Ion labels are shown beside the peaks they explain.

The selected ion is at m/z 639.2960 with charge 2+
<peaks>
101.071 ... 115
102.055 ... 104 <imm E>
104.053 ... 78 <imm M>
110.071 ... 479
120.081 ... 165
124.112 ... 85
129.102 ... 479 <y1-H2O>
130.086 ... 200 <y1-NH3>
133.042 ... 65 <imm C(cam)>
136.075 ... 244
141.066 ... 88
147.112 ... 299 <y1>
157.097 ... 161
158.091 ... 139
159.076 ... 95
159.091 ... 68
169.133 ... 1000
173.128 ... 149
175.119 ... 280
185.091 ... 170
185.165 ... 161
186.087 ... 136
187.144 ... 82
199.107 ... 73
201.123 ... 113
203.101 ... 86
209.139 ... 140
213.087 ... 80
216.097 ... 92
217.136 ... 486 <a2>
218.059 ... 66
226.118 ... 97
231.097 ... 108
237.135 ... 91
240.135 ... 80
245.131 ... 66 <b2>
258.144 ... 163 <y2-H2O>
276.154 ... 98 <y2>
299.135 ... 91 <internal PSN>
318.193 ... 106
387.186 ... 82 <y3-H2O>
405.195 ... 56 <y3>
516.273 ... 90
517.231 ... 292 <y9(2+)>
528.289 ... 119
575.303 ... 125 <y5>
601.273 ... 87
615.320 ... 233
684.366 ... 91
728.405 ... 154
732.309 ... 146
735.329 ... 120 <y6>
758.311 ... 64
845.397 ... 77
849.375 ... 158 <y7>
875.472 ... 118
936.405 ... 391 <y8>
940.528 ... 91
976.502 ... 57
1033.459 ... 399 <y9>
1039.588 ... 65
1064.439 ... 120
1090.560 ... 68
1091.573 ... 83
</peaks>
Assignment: LMPSNC(+57.02)GLEEK [confident]
Modified residues: carbamidomethylation on C6
Molecular formula: C52H88N14O19S2
Monoisotopic mass: 1276.5792 Da
Precursor error: -1.3 ppm
Explained intensity: 37%
Bond coverage: 8 of 10
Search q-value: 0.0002
From protein: Protein S100-A14 (S100A14, Q9HCY8)
Species: Homo sapiens
Observed mass: 1276.577 Da
Termini: one end was not made by the enzyme
Residues whose order the peaks leave open: L1-M2, G7-L8

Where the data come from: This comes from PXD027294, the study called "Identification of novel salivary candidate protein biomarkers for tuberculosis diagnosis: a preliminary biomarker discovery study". Sample origin: Homo sapiens. Sample details: material: saliva. The digesting enzyme was trypsin. Acquisition: HCD on Q Exactive.